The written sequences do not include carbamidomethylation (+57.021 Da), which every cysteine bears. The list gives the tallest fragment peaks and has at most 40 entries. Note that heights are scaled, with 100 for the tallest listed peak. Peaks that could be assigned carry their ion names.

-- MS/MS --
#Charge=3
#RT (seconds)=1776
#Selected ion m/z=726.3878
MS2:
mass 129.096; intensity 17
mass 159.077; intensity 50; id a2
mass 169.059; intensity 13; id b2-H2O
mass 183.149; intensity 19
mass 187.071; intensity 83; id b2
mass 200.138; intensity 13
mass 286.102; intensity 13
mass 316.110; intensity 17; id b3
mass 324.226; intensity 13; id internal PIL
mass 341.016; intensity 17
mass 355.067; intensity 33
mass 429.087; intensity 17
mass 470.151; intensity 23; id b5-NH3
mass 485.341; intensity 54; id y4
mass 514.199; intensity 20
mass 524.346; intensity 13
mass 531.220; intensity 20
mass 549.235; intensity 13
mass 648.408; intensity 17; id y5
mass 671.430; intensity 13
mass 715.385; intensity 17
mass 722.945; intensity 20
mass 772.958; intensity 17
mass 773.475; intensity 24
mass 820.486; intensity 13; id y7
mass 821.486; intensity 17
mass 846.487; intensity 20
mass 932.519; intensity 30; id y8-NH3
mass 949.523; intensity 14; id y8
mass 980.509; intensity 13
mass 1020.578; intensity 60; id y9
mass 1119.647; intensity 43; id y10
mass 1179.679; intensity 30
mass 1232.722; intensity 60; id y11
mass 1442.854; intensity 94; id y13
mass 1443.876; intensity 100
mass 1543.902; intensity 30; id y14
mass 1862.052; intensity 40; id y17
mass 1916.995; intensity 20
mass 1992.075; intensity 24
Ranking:
1) DAEGNFTPILVAETAYPIKK [near certain]
Modified residues: none | Elemental formula: C100H157N23O31 | Calculated monoisotopic mass: 2176.1416 Da | Mass error: -0.0 ppm | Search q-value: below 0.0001 | Neutral mass: 2176.142 Da | Residues the ladder does not order: D1-A2, G4-F6, P8-I9, T14-A15, P17-K20

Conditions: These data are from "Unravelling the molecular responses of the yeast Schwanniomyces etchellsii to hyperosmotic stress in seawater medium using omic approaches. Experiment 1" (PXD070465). Peptides were produced with trypsin as the protease. Data were collected on TripleTOF 6600+.